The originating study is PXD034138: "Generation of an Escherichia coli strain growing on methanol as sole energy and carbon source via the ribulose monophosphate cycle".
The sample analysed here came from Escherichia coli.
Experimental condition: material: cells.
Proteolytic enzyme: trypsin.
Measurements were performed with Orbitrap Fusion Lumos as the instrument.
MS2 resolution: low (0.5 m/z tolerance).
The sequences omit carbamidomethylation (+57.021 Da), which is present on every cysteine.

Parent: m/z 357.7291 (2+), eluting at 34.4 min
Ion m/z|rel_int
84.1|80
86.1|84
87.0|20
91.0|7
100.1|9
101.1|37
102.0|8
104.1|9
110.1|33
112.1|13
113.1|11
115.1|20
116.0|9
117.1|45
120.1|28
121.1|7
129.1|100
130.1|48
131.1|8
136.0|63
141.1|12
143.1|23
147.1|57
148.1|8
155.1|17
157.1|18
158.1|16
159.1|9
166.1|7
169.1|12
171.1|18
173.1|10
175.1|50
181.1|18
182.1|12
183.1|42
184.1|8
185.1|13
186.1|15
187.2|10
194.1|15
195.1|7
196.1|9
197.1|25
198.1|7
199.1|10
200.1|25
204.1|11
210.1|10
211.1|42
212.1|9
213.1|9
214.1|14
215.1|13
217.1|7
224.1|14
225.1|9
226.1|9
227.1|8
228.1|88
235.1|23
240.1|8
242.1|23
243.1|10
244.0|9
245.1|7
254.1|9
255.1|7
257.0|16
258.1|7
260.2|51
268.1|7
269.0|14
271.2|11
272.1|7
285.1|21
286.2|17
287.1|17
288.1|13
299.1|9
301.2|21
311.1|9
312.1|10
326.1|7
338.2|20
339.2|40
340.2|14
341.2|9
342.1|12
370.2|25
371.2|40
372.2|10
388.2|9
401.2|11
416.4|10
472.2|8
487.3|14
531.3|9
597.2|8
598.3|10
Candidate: QVGGILK
Conf.: 0.90
Modifications: none
Mass error: +0.1 ppm
Bonds covered: 5 of 6
Protein match: Deoxyguanosinetriphosphate triphosphohydrolase (dgt, Q8X8Y9)
Location: 205-211
Protein's organism: Escherichia coli
Order taken from the database: Q1-V2
Assigned peaks:
  86.1 L/I immonium
  101.1 a1
  129.1 y1-H2O
  147.1 y1
  200.1 a2
  210.1 b2-H2O
  211.1 b2-NH3
  228.1 b2
  257.0 a3
  260.2 y2
  268.1 b3-NH3
  285.1 b3
  342.1 b4
  487.3 y5